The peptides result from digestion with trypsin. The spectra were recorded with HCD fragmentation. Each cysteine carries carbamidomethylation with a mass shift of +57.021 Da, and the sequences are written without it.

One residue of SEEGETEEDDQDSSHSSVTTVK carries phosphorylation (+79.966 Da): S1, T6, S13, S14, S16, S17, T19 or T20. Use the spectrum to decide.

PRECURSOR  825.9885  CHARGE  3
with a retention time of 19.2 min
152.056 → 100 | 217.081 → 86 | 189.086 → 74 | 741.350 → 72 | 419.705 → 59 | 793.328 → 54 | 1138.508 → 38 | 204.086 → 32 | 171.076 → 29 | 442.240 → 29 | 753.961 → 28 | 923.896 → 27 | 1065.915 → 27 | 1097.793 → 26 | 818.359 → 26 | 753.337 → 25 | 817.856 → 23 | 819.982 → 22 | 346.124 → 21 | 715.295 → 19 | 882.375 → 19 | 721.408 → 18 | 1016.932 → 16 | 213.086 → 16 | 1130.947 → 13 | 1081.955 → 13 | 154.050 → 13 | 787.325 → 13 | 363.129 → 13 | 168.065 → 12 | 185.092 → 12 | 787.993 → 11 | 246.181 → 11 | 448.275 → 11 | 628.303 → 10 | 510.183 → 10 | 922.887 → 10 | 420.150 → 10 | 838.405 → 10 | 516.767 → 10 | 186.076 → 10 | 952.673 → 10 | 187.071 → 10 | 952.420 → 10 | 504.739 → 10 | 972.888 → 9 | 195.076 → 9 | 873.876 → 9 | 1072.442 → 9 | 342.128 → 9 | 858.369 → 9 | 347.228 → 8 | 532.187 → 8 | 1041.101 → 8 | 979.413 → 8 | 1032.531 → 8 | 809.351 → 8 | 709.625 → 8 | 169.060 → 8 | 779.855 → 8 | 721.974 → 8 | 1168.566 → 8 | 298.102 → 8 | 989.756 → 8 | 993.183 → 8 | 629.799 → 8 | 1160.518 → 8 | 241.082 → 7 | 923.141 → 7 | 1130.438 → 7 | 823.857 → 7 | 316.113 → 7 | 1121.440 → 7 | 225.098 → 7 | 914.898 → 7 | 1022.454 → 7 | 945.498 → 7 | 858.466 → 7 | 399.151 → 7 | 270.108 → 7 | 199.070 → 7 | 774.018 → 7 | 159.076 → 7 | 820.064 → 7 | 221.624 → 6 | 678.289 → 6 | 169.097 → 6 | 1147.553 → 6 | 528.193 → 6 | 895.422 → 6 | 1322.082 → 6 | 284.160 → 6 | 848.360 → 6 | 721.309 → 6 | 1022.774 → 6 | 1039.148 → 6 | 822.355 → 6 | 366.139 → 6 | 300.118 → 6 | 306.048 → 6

The assignment to T6 agrees with b2 at 217.081, b3 at 346.124 and y19++ at 1065.915, while the assignment to S1 does not. The ion evidence from y14++ at 753.337, y15++ at 817.856 and y16++ at 882.375 matches a modified T6 and not a modification on S13. y14++ at 753.337, y15++ at 817.856 and y16++ at 882.375 can be matched with the modification on T6, but not with it on S14. T6 is the modified position, so the peptide reads SEEGET[+79.9663]EEDDQDSSHSSVTTVK.

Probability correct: 99%
Fragment matches:
- y2, 246.181
- y3, 347.228
- y4, 448.275
- y7, 721.408
- y8, 858.466
- y9, 945.498
- y10, 1032.531
- y10++, 516.767
- y11, 1147.553
- y14++, 753.337
- y15++, 817.856
- y16++, 882.375
- y17++, 972.888
- y19++, 1065.915
- y20++, 1130.438
- y20+++, 753.961
- b2, 217.081
- b3, 346.124
- b5, 532.187
- y12-NH3++, 629.799
- y15-NH3++, 809.351
- y17-H3PO4++, 923.896
- y19-H3PO4++, 1016.932
- y20-H2O++, 1121.440
- b2-H2O, 199.070
- a2, 189.086
- precursor-H3PO4+++, 793.328
- precursor-H2O+++, 819.982
- int. EEG-H2O, 298.102
- int. EEG, 316.113
- y15++ 13C, 818.359
- y20++ 13C, 1130.947